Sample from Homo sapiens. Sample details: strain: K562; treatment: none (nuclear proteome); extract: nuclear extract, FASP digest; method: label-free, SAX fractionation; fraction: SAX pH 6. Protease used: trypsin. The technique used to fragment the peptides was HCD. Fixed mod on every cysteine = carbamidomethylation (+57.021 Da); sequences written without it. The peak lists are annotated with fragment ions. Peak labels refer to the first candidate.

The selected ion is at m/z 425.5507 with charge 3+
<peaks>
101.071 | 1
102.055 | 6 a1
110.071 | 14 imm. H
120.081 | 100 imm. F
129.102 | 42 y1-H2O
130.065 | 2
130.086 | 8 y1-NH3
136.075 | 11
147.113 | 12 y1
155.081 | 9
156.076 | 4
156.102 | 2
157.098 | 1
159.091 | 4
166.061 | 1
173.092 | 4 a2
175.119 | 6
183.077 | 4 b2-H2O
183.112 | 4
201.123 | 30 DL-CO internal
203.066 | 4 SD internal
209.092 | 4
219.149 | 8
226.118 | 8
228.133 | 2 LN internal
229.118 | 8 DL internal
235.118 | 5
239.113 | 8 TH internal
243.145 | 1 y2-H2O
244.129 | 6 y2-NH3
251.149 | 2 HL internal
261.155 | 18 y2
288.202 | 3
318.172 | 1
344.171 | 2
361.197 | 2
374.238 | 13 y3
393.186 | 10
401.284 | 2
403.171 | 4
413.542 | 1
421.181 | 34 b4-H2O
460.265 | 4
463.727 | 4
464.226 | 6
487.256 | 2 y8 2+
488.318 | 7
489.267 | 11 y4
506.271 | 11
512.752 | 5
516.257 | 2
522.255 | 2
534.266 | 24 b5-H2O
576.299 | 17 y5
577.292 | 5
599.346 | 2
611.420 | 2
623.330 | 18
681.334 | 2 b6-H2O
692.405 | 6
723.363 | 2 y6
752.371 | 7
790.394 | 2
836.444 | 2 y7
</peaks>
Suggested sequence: EATHLFSDLNK
Match confidence: firm
Molecular formula: C56H87N15O19 | Calculated monoisotopic mass: 1273.6303 Da | Bond coverage: 8 of 10 | Taxon: Homo sapiens | Observed mass: 1273.630 Da | Stretches of unproven order: E1-T3